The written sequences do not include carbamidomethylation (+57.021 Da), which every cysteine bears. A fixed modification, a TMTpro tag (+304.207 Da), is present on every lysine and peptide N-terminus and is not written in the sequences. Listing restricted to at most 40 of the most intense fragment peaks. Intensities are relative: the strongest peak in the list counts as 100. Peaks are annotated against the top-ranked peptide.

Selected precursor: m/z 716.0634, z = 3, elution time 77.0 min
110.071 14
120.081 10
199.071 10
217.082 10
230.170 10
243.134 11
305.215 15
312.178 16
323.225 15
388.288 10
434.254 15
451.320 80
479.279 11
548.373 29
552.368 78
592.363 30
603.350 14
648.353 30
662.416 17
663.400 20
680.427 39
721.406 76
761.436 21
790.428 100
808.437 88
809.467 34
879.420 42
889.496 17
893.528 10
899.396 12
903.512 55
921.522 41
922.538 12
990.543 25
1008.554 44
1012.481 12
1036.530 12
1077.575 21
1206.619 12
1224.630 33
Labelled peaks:
ES-H2O internal 199.07
ES internal 217.08
LE internal 243.13
tag ion 305.22
y1 451.32
b2 479.28
y2 552.37
b3 592.36
y3-H2O 662.42
y3-NH3 663.40
y3 680.43
b4 721.41
b5-H2O 790.43
b5 808.44
y4 809.47
a6 893.53
b6-H2O 903.51
b6 921.52
b7-H2O 990.54
b7 1008.55
b8-H2O 1077.58
b9-H2O 1206.62
b9 1224.63
Call: SSLESLSSELEQTK (0.99)
Modified residues: only the fixed ones; Molecular formula: C79[13C]14H158N18[15N]4O34; Calculated monoisotopic mass: 2145.1662 Da; Explained intensity: 75%; Cleavages seen: 11 of 13; Residues the ladder does not order: S1-S2, S8-E9

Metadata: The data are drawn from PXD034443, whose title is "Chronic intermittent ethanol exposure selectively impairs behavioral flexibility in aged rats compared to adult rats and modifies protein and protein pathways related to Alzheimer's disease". The sample was taken from Rattus norvegicus. Conditions of this sample: material: hippocampus; time: aged (70 weeks old at start); tmt mix: ethanol gavage and water gavage rats; fraction: 21. Digest: trypsin. Analysis was carried out on Q Exactive HF.